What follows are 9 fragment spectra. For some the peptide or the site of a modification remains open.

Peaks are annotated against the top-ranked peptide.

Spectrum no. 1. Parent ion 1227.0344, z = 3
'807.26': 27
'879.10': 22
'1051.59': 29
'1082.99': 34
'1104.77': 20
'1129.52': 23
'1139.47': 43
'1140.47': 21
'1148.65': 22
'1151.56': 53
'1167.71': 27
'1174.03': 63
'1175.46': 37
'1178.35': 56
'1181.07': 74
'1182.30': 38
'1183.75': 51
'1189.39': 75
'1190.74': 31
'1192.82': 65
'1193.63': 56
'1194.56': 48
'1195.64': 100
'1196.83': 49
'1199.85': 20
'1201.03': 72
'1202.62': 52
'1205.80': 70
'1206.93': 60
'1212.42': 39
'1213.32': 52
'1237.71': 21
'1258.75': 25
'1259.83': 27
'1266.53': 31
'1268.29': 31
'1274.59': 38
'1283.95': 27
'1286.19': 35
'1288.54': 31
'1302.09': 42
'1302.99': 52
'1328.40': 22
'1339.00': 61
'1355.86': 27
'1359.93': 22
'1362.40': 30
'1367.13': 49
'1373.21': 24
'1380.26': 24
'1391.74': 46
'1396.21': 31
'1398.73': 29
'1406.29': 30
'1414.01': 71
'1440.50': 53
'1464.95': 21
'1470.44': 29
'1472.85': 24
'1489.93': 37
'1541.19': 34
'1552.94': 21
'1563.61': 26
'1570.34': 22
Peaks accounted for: no assignments
Suggested sequence: not identified

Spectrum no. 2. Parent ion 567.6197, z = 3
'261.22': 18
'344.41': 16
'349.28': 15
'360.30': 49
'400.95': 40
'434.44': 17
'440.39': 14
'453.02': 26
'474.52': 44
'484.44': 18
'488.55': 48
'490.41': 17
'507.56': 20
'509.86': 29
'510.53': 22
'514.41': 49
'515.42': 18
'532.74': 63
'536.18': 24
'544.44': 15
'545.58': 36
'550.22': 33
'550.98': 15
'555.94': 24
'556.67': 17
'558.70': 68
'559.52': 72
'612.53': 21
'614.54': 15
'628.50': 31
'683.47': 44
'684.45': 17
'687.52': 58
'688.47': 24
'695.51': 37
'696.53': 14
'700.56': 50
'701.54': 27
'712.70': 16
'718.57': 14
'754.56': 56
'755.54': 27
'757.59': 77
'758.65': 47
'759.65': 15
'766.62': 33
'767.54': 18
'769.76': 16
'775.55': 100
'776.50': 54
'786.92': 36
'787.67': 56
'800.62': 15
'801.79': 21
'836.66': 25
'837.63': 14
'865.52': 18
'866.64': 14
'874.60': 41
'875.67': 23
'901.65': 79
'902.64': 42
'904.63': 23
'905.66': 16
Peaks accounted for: 612.53 (y6+), 683.47 (y7+ +A), 754.56 (y8+ +A), 901.65 (y9+ +F), 786.92 (y15++), 687.52 (b6+), 344.41 (b6++), 800.62 (b7+ +I), 400.95 (b7++), 474.52 (b8++ +F), 509.86 (b9++ +A), 545.58 (b10++ +A), 684.45 (y7+ isotope), 688.47 (b6+ isotope), 755.54 (y8+ isotope), 902.64 (y9+ isotope)
Suggested sequence: KGNYSHIFAASSSFGK (confidence 0.85)
Mods: none | Elemental formula: C77H113N21O23

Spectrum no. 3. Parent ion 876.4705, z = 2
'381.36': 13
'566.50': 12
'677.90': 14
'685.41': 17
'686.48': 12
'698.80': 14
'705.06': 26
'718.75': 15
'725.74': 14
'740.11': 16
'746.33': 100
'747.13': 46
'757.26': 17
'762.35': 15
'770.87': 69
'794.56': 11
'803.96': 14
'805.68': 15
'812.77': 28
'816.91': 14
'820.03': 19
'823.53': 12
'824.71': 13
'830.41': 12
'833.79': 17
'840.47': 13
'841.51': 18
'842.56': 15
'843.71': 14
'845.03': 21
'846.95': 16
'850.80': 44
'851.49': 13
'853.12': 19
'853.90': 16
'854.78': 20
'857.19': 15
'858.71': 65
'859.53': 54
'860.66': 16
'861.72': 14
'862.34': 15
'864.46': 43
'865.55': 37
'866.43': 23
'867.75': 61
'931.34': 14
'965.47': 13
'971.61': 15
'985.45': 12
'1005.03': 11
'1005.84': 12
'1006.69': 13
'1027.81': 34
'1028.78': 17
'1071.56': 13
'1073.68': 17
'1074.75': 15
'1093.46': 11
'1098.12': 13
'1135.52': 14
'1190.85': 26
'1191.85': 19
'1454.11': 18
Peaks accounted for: 566.50 (y5+), 864.46 (y8+ +NAI), 1027.81 (y9+ +Y), 1190.85 (y10+ +Y), 770.87 (y12++ +WY), 1073.68 (b8+), 381.36 (y3+ or b3-H2O+), 867.75 (prec-H2O++), 1028.78 (y9+ isotope), 1074.75 (b8+ isotope), 1191.85 (y10+ isotope)
Suggested sequence: LVWYYYNAIGKPHK (confidence 0.55)

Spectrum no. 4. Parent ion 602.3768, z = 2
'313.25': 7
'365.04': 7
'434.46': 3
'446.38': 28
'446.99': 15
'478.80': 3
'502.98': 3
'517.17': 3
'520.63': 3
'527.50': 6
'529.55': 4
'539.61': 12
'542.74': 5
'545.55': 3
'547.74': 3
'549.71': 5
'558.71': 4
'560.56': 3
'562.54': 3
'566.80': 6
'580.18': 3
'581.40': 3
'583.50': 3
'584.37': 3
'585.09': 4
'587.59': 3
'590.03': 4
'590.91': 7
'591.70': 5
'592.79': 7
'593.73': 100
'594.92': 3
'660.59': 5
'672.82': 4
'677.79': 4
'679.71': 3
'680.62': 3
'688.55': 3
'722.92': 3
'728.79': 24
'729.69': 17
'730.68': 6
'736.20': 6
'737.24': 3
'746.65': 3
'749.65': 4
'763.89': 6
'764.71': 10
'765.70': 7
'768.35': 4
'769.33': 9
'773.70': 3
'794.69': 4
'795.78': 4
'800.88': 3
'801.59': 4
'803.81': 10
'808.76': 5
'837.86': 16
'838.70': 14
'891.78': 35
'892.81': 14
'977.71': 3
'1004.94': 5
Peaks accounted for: no assignments
Suggested sequence: no confident match

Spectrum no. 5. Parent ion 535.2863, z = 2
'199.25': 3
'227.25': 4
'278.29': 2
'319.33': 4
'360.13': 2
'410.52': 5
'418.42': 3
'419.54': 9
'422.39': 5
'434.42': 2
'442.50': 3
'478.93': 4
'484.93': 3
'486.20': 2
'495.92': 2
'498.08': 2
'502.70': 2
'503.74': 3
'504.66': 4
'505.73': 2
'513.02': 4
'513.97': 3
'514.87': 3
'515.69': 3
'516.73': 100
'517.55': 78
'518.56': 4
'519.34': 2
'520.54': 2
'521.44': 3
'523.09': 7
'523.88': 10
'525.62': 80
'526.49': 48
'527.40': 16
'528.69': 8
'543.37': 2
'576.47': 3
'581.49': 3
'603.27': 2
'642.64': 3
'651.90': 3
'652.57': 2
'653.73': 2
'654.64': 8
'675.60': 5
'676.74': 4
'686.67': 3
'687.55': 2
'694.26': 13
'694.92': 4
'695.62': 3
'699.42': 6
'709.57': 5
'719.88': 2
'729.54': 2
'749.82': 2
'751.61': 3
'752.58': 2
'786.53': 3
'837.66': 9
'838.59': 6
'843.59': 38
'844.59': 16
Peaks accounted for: 786.53 (y8+), 843.59 (y9+ +G), 227.25 (b2+ +LI), 543.37 (b6+), 199.25 (a2+), 844.59 (y9+ isotope)
Suggested sequence: LIGSGDPSAPR (confidence 0.65)

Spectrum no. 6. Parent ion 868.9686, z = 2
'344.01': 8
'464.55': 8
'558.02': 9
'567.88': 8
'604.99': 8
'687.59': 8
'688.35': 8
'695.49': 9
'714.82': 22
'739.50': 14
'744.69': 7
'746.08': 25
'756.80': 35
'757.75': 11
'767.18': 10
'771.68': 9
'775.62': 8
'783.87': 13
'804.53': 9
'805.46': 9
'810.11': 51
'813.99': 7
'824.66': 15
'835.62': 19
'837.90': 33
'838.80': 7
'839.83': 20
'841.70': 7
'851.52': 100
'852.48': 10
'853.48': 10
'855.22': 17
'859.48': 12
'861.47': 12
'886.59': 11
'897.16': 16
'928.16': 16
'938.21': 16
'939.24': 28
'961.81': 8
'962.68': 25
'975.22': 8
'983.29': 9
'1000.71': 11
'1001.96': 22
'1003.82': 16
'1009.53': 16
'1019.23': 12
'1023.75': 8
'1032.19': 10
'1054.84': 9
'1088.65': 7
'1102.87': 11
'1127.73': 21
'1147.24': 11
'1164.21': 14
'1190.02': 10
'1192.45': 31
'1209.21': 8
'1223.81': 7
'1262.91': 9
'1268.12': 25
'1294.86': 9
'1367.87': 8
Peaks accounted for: no assignments
Suggested sequence: no peptide assigned

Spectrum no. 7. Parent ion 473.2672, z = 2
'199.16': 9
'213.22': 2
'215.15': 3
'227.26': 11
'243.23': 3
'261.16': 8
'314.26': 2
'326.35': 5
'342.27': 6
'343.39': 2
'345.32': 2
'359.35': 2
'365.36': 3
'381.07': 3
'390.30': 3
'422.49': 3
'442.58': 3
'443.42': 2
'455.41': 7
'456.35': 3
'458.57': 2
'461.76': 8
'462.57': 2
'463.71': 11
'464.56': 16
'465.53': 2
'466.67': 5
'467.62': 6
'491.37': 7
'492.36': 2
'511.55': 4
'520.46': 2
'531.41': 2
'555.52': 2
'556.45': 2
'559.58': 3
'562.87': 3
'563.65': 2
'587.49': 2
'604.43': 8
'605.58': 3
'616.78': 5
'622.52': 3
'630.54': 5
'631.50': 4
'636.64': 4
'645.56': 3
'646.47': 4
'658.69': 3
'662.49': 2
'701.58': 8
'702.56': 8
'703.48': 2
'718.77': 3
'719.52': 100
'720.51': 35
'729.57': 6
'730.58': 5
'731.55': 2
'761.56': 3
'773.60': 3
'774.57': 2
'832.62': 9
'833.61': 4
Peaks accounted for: 390.30 (y4+), 491.37 (y5+ +T), 604.43 (y6+ +I), 719.52 (y7+ +D), 832.62 (y8+ +L), 227.26 (b2+ +IL), 342.27 (b3+ +D), 455.41 (b4+ +I), 556.45 (b5+ +T), 199.16 (a2+), 314.26 (a3+), 464.56 (prec-H2O++), 456.35 (b4+ isotope), 492.36 (y5+ isotope), 605.58 (y6+ isotope), 720.51 (y7+ isotope), 833.61 (y8+ isotope)
Suggested sequence: ILDITGGEK (confidence 0.65)

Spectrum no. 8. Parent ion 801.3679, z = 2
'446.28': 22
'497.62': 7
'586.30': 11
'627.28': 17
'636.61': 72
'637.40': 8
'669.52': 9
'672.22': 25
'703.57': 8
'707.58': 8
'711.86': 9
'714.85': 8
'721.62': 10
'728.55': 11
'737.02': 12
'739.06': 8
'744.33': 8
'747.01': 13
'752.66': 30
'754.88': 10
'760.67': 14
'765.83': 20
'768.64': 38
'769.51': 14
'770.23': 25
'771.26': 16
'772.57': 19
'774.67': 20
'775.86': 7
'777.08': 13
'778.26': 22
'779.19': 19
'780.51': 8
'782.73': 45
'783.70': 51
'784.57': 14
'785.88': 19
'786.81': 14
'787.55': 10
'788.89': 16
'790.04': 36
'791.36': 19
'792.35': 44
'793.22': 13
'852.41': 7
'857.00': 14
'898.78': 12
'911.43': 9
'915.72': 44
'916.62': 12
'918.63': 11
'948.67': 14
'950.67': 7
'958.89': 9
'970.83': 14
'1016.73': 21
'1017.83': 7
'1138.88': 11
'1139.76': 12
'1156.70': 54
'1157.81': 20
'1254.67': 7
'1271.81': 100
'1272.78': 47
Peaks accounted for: no assignments
Suggested sequence: unassigned

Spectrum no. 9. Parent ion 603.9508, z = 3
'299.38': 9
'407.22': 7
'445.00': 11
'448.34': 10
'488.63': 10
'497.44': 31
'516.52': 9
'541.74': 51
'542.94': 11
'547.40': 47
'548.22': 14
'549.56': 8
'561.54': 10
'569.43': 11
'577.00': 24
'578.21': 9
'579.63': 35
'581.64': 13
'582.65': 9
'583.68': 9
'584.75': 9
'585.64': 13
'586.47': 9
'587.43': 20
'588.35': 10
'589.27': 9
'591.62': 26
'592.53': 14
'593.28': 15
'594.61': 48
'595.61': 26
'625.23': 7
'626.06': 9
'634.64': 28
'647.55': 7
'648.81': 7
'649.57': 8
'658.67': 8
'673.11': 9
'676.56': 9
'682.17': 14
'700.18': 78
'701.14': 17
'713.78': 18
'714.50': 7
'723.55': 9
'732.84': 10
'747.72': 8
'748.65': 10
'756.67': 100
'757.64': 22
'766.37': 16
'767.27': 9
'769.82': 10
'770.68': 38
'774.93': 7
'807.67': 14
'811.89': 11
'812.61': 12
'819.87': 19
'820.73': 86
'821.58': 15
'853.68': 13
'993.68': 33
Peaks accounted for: 497.44 (y7++), 577.00 (y9++ +GT), 634.64 (y10++ +D), 700.18 (y11++ +M), 756.67 (y12++ +L), 820.73 (y13++ +Q), 547.40 (y13+++), 769.82 (b13++), 625.23 (y10-H2O++)
Suggested sequence: GLQLMDGTMWMHHPR (confidence 0.80)

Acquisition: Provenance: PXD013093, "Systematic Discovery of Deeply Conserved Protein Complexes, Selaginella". The specimen is from Selaginella moellendorffii. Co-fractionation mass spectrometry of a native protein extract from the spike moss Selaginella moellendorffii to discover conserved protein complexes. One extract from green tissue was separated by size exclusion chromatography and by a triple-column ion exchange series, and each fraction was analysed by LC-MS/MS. Proteins were proteolysed with trypsin. Instrument of acquisition: Orbitrap Fusion Lumos. Fragment tolerance: 0.5 m/z.